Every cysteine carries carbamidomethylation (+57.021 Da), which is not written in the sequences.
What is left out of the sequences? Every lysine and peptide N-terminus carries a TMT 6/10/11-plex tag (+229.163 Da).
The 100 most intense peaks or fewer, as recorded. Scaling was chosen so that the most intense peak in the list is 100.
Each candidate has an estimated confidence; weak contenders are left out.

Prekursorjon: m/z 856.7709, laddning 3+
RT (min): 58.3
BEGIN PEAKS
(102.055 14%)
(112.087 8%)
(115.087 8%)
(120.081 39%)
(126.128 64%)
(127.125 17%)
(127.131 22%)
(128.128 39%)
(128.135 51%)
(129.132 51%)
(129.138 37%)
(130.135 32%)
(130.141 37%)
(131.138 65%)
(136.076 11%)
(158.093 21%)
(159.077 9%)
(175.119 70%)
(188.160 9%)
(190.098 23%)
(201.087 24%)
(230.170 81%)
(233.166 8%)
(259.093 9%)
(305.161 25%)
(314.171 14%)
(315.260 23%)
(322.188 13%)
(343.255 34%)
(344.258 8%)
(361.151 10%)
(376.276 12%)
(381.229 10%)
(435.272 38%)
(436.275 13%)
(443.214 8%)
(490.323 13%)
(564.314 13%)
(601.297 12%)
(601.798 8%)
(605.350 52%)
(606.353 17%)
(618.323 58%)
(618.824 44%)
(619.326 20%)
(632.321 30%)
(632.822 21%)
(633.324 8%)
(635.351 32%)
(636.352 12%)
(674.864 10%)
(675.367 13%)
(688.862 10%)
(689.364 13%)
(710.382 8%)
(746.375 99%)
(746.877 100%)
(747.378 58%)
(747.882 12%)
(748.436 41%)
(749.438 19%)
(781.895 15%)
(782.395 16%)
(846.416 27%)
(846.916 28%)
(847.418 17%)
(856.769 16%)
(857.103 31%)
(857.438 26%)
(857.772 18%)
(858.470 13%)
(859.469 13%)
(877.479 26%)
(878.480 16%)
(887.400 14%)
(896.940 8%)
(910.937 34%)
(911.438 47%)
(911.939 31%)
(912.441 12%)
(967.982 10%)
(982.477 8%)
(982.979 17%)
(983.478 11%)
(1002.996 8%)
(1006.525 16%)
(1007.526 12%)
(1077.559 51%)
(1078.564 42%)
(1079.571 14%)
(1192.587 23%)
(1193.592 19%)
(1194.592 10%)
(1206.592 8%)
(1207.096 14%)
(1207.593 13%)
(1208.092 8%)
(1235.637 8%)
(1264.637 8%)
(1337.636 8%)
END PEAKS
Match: IFDRNAD[Dehydrated]GYIDAEELAEIFR
Match probability: 85%
Close rivals: nothing close
Chemical formula: C113[13C]4H175N28[15N]O36
Theoretical neutral mass: 2567.2859 Da
Precursor error: +1.9 ppm
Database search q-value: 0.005
Protein: Troponin C, skeletal muscle (Tnnc2, P20801)
Position in protein: 102-121
Species: Mus musculus
Observed mass: 2567.291 Da
Order not shown by the fragments: N5-Y9
Peak identities:
* 175.12 = y1
* 322.19 = y2
* 435.27 = y3
* 564.31 = y4
* 635.35 = y5
* 748.44 = y6
* 877.48 = y7
* 1006.53 = y8
* 1077.56 = y9
* 1192.59 = y10
* 982.48 = y17(2+)
* 343.26 = b1
* 490.32 = b2
* 605.35 = b3
* 381.23 = b4(2+)
* 632.32 = b9(2+)
* 688.86 = b10(2+)
* 746.38 = b11(2+)
* 781.90 = b12(2+)
* 846.42 = b13(2+)
* 910.94 = b14(2+)
* 1003.00 = b16(2+)
* 158.09 = y1-17
* 305.16 = y2-17
* 618.32 = y5-17
* 858.47 = b5-17
* 315.26 = a1
* 856.77 = p(3+)
* 201.09 = int. AE
* 259.09 = int. EE
* 314.17 = int. ELA
* 443.21 = int. AEEL
* 102.06 = E immonium
* 112.09 = R-17 immonium
* 120.08 = F immonium
* 136.08 = Y immonium
* 230.17 = tag ion
* 126.13 = tag reporter
* 127.13 = tag reporter
* 127.13 = tag reporter
* 128.13 = tag reporter
* 128.14 = tag reporter
* 129.13 = tag reporter
* 129.14 = tag reporter
* 130.14 = tag reporter
* 130.14 = tag reporter
* 131.14 = tag reporter
* 344.26 = b1 isotope
* 436.28 = y3 isotope
* 606.35 = b3 isotope
* 619.33 = y5-17 isotope
* 632.82 = b9(2+) isotope
* 633.32 = b9(2+) 2nd isotope
* 636.35 = y5 isotope
* 689.36 = b10(2+) isotope
* 746.88 = b11(2+) isotope
* 747.38 = b11(2+) 2nd isotope
* 747.88 = b11(2+) 3rd isotope
* 749.44 = y6 isotope
* 782.40 = b12(2+) isotope
* 846.92 = b13(2+) isotope
* 847.42 = b13(2+) 2nd isotope
* 857.10 = p(3+) isotope
* 857.44 = p(3+) 2nd isotope
* 857.77 = p(3+) 3rd isotope
* 859.47 = b5-17 isotope
* 878.48 = y7 isotope
* 911.44 = b14(2+) isotope
* 911.94 = b14(2+) 2nd isotope
* 912.44 = b14(2+) 3rd isotope
* 982.98 = y17(2+) isotope
* 983.48 = y17(2+) 2nd isotope
* 1007.53 = y8 isotope
* 1078.56 = y9 isotope
* 1079.57 = y9 2nd isotope
* 1193.59 = y10 isotope
* 1194.59 = y10 2nd isotope

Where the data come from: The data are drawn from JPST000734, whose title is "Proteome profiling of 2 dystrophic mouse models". The sample was prepared from Mus musculus. Experimental condition: strain: C57BL/6 background; material: tibialis anterior muscle; health: mixed: healthy and Duchenne muscular dystrophy models; time: 80 weeks of age; multiplexed genotypes: wild type, mdx, mdx52 (3 mice each); fraction: IEF fraction 29. Proteins were proteolysed with trypsin. Instrument: Q Exactive; fragmentation: HCD.